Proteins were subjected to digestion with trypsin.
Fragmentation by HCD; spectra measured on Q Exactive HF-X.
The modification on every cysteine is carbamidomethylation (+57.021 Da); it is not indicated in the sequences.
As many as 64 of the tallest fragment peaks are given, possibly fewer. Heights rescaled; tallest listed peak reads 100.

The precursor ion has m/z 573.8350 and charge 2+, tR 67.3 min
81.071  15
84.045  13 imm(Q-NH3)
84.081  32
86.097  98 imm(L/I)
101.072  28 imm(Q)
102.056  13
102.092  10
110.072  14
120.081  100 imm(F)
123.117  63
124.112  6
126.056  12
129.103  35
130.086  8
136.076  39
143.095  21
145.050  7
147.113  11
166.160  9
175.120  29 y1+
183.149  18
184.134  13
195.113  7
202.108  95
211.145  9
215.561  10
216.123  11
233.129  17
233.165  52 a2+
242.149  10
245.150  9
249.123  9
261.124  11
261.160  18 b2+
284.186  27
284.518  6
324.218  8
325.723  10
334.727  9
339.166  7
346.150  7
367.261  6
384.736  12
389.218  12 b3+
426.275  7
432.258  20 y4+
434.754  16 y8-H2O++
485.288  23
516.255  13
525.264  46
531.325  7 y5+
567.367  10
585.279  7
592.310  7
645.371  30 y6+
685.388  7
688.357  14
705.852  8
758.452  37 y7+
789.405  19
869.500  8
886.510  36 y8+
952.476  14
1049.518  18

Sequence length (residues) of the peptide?
Residue count: 10.

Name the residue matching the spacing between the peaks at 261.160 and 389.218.
Delta = 128.058; match: glutamine (Q) (residue mass 128.059).

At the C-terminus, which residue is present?
Arginine (R).

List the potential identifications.
#1 FLQLNVSGLR (prob. 0.99)

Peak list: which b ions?
b2 and b3.

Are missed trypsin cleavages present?
No missed sites.